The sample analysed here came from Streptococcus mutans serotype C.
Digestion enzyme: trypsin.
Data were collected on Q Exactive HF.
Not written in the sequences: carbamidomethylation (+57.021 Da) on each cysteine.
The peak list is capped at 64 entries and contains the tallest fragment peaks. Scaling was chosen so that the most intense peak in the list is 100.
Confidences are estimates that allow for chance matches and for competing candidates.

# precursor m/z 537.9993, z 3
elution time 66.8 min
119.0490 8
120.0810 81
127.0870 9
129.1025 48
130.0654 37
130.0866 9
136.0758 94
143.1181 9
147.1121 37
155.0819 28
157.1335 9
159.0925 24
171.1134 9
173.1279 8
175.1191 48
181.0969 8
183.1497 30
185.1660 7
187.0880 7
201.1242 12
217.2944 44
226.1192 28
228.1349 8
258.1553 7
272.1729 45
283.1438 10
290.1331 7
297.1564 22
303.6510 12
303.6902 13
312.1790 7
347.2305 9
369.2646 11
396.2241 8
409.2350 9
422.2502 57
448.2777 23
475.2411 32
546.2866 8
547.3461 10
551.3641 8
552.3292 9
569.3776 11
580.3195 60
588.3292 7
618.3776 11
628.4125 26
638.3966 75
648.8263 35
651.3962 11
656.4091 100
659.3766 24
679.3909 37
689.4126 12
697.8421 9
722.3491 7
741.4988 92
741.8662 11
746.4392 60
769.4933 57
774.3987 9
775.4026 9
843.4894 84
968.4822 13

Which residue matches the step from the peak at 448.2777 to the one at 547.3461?
The interval measures 99.0684 and matches valine (V), residue mass 99.0684.

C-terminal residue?
The residue is lysine (K).

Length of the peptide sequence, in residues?
16 residues in total.

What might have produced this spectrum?
RVLLSSLPGAAVTSIK
Match confidence: 0.99

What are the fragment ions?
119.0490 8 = none
120.0810 81 = b2-NH3²⁺
127.0870 9 = none
129.1025 48 = y1-H2O
130.0654 37 = none
130.0866 9 = y1-NH3
136.0758 94 = none
143.1181 9 = none
147.1121 37 = y1
155.0819 28 = none
157.1335 9 = none
159.0925 24 = none
171.1134 9 = none
173.1279 8 = none
175.1191 48 = none
181.0969 8 = none
183.1497 30 = none
185.1660 7 = none
187.0880 7 = none
201.1242 12 = none
217.2944 44 = none
226.1192 28 = int. PGA
228.1349 8 = none
258.1553 7 = none
272.1729 45 = none
283.1438 10 = none
290.1331 7 = none
297.1564 22 = int. PGAA
303.6510 12 = none
303.6902 13 = none
312.1790 7 = none
347.2305 9 = y3
369.2646 11 = b3
396.2241 8 = int. PGAAV
409.2350 9 = none
422.2502 57 = y9²⁺
448.2777 23 = y4
475.2411 32 = none
546.2866 8 = none
547.3461 10 = y5
551.3641 8 = b5-H2O
552.3292 9 = none
569.3776 11 = b5
580.3195 60 = none
588.3292 7 = none
618.3776 11 = y6
628.4125 26 = a6
638.3966 75 = b6-H2O
648.8263 35 = none
651.3962 11 = none
656.4091 100 = b6
659.3766 24 = none
679.3909 37 = none
689.4126 12 = y7
697.8421 9 = none
722.3491 7 = none
741.4988 92 = a7
741.8662 11 = none
746.4392 60 = y8
769.4933 57 = b7
774.3987 9 = none
775.4026 9 = none
843.4894 84 = y9
968.4822 13 = none

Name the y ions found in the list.
y1, y3, y4, y5, y6, y7, y8 and y9.